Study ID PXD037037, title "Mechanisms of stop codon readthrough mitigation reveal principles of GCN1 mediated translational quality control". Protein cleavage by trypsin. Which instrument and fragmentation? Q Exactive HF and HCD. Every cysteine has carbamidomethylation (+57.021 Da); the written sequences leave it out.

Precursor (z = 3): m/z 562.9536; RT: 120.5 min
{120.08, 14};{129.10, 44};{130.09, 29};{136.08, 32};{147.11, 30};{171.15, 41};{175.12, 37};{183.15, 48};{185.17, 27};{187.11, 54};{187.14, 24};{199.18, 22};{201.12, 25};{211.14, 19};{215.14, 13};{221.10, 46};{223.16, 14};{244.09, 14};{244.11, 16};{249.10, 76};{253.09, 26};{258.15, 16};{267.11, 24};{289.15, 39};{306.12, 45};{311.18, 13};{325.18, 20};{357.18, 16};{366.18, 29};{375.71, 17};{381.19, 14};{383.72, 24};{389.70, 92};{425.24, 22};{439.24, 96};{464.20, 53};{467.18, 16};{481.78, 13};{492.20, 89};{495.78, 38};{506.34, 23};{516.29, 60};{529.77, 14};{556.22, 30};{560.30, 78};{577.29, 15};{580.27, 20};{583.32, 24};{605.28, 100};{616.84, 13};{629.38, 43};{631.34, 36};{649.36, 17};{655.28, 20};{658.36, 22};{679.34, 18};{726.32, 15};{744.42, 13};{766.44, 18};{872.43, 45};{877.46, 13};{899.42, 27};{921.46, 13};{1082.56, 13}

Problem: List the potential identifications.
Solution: (pyro)-QHGWLPISAMHEVAK
Confidence: 0.99

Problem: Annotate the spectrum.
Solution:
129.10,y1-18
130.09,y1-17
147.11,y1
201.12,y2-17
221.10,a2
249.10,b2
306.12,b3
366.18,int HEV
464.20,a4
492.20,b4
577.29,a5
583.32,y5
605.28,b5
872.43,y8
1082.56,y10

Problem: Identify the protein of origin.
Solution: Probable NADH dehydrogenase [ubiquinone] flavoprotein 2, mitochondrial (nduv-2, Q20719, Caenorhabditis elegans), residues 78 to 92.

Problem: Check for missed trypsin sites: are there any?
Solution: Count: 0.